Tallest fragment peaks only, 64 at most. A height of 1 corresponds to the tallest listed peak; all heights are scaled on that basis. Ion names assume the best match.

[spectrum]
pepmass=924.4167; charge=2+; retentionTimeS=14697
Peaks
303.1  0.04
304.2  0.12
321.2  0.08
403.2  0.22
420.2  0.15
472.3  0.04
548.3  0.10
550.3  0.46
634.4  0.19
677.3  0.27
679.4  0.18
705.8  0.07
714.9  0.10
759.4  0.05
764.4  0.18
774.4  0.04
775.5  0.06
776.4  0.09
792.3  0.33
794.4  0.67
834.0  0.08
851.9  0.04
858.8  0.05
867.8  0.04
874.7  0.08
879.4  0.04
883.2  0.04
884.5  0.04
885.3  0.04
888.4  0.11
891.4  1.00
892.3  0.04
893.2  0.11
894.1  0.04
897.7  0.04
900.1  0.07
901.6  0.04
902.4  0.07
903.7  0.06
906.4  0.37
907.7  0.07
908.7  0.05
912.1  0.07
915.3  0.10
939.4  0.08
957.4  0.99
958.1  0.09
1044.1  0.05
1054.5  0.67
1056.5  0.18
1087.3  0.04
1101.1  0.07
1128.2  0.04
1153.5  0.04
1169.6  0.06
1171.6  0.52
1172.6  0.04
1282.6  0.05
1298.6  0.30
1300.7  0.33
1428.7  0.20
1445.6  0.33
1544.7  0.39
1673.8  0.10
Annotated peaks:
891.4,y7
957.4,b6
794.4,b5
1054.5,y8
550.3,y4
792.3,y6
1298.6,b9
1056.5,b7
679.4,y5
915.3,p-H2O++
776.4,b5-H2O
939.4,b6-H2O
1169.6,b8
774.4,y6-H2O
892.3,y7 13C
Peptide call: [TMT6plex]-YAWSGYVIEC[Carbamidomethyl]PNC[Carbamidomethyl]
Reliability: moderate, 70%
Precursor neutral mass: 1846.819 Da

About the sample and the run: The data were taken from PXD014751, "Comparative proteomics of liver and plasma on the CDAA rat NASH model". Organism of origin: Rattus norvegicus. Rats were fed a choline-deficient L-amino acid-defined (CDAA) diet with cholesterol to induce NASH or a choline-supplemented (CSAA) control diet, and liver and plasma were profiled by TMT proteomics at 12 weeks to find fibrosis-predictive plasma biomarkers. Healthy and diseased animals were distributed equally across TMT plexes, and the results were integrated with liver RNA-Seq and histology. Sample details: strain: Han Wistar (RjHan:WI); time: 12 weeks on diet; diet: CDAA and CSAA animals mixed in one TMT plex. Digestion of the proteins employed trypsin. Data were collected with CID fragmentation on Orbitrap Fusion Lumos. Fragments were measured at unit resolution, so match them within 0.5 m/z.